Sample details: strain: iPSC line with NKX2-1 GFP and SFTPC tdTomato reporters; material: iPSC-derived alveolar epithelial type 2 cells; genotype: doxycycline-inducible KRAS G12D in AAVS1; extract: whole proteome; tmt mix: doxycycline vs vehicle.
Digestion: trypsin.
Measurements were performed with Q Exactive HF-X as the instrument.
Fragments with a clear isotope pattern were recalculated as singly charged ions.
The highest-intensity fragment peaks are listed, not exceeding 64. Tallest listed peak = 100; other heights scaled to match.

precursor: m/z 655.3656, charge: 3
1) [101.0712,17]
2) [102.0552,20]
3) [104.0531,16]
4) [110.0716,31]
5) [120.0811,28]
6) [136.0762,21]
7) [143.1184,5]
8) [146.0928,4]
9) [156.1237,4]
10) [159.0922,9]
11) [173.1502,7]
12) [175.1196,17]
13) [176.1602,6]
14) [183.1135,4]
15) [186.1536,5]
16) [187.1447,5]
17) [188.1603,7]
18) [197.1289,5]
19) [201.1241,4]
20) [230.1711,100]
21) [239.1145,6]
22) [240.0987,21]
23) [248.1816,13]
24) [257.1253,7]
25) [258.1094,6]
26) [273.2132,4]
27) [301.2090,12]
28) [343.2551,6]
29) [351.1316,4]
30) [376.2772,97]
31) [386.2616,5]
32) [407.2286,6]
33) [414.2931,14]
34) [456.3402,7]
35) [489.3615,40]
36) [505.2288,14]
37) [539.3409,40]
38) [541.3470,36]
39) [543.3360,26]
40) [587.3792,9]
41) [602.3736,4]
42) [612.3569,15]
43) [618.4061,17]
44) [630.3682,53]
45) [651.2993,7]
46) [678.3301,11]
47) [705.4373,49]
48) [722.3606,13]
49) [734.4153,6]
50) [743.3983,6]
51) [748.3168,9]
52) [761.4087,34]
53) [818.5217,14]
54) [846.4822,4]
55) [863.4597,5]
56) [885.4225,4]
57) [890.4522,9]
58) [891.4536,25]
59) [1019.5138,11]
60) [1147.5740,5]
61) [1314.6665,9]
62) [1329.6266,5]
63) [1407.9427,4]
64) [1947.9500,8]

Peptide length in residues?
Residue count: 13.

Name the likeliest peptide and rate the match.
(+229.16)-AIESMEQQLSELK(+229.16)
Confidence: 99%

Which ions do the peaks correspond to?
101.07: Imm-Q
102.06: Imm-E
104.05: Imm-M
183.11: int LS-18
201.12: int LS
230.17: cleaved tag
240.10: int EQ-18
257.13: int QQ
258.11: int EQ
273.21: a1
301.21: b1
376.28: y1
414.29: b2
489.36: y2
543.34: b3
602.37: a4
612.36: b4-18
618.41: y3
630.37: b4
705.44: y4
743.40: b5-18
761.41: b5
818.52: y5
890.45: b6